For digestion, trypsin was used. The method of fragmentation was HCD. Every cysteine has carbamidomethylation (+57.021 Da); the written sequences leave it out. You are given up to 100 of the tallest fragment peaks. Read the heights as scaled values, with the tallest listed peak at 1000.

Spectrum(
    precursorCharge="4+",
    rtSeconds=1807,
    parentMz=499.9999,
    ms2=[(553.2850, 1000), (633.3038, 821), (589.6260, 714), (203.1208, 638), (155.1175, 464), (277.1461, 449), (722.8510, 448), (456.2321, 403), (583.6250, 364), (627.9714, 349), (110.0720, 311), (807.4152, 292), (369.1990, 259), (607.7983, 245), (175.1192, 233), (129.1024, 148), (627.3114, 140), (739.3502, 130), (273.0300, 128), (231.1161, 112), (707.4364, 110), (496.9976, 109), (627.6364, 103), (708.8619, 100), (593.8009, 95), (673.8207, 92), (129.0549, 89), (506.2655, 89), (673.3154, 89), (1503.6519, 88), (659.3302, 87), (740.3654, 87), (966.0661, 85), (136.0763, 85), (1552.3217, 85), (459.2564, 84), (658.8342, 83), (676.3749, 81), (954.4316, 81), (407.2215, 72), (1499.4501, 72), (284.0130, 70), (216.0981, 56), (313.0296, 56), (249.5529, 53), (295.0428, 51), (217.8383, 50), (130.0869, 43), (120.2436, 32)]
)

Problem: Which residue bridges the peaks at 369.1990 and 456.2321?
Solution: The gap is 87.0331, which matches serine (S), residue mass 87.0320.

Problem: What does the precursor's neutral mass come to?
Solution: 1995.970 Da = 4 × (m/z − 1.00728).

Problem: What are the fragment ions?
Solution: y5 at 553.2850; y17³⁺ at 633.3038; y16³⁺ at 589.6260; a2 at 203.1208; y5²⁺ at 277.1461; b13²⁺ at 722.8510; y4 at 456.2321; imm H at 110.0720; b7 at 807.4152; y3 at 369.1990; y1 at 175.1192; y7 at 739.3502; b2 at 231.1161; imm Y at 136.0763; y9 at 954.4316; int(SQ) at 216.0981

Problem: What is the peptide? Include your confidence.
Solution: VMVYRGTVHSQGEPSGHR
Match probability: 0.99

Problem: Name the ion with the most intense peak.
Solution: m/z 553.2850 is y5: the last 5 residues (PSGHR), charge 1+.

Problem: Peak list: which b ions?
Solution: b2, b7 and b13.

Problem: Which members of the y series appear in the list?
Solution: y1, y3, y4, y5, y7, y9, y16 and y17.